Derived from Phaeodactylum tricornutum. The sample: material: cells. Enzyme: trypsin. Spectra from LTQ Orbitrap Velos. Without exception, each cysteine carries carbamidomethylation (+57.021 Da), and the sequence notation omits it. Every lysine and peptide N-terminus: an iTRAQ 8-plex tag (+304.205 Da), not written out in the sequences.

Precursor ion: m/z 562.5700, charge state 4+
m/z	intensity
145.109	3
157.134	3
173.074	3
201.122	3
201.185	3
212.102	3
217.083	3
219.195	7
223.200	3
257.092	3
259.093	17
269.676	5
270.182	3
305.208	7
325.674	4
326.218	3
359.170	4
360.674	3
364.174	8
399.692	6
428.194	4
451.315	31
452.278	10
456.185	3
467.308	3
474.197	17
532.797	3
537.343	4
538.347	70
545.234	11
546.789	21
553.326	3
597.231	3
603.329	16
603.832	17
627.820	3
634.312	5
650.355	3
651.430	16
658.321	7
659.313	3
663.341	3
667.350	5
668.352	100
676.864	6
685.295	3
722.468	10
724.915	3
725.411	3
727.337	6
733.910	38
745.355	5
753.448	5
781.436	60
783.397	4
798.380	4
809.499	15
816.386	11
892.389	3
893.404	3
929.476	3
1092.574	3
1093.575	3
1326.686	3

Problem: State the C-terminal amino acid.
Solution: Lysine, K.

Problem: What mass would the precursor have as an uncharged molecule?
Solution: First m/z − 1.00728, then × 4: 2246.251 Da.

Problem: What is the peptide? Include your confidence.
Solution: FTDIPGGFDALSAISK (confidence 99%)

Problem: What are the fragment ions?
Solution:
b3: 668.352
y2: 538.347
b4: 781.436
y12²⁺: 733.910
y1: 451.315
internal PGGFD: 474.197
y3: 651.430
y5: 809.499
internal PGGFDA: 545.234
y4: 722.468
b1: 452.278
y11-NH3²⁺: 676.864
y2²⁺: 269.676
internal PGGF: 359.170
y3²⁺: 326.218
internal LS: 201.122
internal PGG: 212.102
b2: 553.326

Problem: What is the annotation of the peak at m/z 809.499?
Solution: The ion y5 gives the peak at m/z 809.499; it corresponds to the last 5 residues (SAISK), charge 1+.